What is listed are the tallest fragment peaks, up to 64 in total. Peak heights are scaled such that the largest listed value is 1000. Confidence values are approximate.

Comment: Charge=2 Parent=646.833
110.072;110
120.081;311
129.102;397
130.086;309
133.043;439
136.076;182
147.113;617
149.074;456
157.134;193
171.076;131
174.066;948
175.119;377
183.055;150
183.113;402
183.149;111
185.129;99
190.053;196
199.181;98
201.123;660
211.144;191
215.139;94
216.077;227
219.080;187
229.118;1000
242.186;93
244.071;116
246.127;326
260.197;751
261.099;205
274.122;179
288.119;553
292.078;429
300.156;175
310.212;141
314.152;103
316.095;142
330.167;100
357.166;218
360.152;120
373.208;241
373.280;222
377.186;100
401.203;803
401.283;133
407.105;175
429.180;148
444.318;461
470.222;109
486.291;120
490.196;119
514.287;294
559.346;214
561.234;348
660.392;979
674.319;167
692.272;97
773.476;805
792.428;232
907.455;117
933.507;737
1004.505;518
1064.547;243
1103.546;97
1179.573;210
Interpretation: LDMC[Carbamidomethyl]ITDAIIK
Probability correct: 99%
Close rivals: -
Modifications: carbamidomethylation on C4
Elemental formula: C55H97N13O18S2
Share of listed intensity explained: 52%
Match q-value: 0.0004
Measured neutral mass: 1291.651 Da
Assigned peaks: 129.102 y(1)-H2O; 130.086 y(1)-NH3; 133.043 Imm-C(cam); 147.113 y(1); 201.123 a(2); 229.118 b(2); 242.186 y(2)-H2O; 260.197 y(2); 288.119 internal-TDA; 300.156 internal-DAI; 330.167 internal-ITD; 373.280 y(3); 401.203 internal-ITDA; 407.105 internal-DMC[Carbamidomethyl]; 444.318 y(4); 490.196 internal-C[Carbamidomethyl]ITD; 559.346 y(5); 660.392 y(6); 773.476 y(7); 933.507 y(8); 1064.547 y(9); 1179.573 y(10)

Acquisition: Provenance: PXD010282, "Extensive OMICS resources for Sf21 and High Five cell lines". The study covers Spodoptera frugiperda and Trichoplusia ni. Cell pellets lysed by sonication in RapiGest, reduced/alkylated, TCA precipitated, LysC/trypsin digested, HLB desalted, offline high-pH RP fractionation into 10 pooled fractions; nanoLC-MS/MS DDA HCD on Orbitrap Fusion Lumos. Experimental condition: strain: Sf21; material: cells; extract: tryptic peptides, high pH reversed-phase prefractionated; method: MaxQuant Andromeda peak list, HCD FTMS. Protease: trypsin. Fragment peaks have been charge-reduced to 1+ wherever their charge could be determined.